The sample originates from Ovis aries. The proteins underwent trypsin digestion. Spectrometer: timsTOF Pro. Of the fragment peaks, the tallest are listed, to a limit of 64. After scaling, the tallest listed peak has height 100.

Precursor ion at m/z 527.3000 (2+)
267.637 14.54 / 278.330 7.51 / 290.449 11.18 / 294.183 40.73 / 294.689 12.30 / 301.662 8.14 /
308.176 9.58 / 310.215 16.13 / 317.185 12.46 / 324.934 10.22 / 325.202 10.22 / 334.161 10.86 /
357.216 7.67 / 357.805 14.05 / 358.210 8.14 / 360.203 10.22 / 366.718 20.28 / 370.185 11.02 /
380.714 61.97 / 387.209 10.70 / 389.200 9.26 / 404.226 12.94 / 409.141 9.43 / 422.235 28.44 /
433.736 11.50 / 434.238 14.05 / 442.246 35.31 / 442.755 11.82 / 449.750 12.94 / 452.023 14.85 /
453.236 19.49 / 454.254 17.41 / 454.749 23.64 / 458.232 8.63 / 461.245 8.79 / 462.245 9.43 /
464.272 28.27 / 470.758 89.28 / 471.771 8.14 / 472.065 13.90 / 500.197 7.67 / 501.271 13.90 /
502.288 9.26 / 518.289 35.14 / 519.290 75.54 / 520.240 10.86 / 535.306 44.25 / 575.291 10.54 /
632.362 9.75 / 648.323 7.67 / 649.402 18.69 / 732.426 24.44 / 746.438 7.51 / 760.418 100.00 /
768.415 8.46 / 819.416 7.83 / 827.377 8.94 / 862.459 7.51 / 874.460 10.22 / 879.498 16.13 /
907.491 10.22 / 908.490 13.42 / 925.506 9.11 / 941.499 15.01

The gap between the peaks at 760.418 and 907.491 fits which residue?
Spacing 147.073 -> phenylalanine (F), residue mass 147.068.

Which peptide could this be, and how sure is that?
IGHRAPQFK
Chance of being right: 0.99

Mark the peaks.
294.18 y2
422.24 y3
519.29 y4
746.44 y6
442.25 y7(2+)
470.76 y8(2+)
308.18 b3
464.27 b4
535.31 b5
632.36 b6
760.42 b7
380.71 b7(2+)
907.49 b8
454.25 b8(2+)
404.23 y3-H2O
433.74 y7-NH3(2+)
462.25 y8-NH3(2+)
732.43 a7
879.50 a8
518.29 parent-H2O(2+)